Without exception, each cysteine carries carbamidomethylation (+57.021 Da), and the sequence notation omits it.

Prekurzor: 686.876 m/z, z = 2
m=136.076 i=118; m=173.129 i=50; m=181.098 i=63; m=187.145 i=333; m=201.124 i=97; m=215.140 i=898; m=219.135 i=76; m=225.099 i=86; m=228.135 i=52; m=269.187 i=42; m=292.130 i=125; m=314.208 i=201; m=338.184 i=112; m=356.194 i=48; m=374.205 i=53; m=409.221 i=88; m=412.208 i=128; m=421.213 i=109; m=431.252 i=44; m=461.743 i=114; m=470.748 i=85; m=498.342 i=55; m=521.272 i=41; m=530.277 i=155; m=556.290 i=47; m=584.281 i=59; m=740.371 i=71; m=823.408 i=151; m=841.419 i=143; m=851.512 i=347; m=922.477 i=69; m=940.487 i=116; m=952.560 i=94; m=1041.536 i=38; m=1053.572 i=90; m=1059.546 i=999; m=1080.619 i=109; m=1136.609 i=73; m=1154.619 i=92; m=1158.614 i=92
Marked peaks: [(1059.55, "y11"), (215.14, "b2"), (187.15, "a2"), (314.21, "b3"), (530.28, "y11 2+"), (201.12, "y2-H2O"), (1154.62, "b12"), (1158.61, "y12"), (1053.57, "b11"), (219.14, "y2"), (1136.61, "b12-H2O"), (584.28, "internal PSGRAD"), (521.27, "y11-H2O 2+"), (1041.54, "y11-H2O")]
What it could be:
#1 TLVPSGRADGVTVT [good]
Calculated mass: 1371.7358 Da; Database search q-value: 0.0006; Source protein: Nectin-2 (NECTIN2, Q92692); Location: 224-237; Observed mass: 1371.737 Da; Cleavage: one end was not made by the enzyme

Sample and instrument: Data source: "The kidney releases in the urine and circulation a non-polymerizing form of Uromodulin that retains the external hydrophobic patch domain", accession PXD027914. The sample was obtained from Homo sapiens. The sample: method: Orbitrap Fusion Lumos, chymotrypsin digest, EThcD. The proteins had been digested by chymotrypsin. Which fragmentation method? HCD.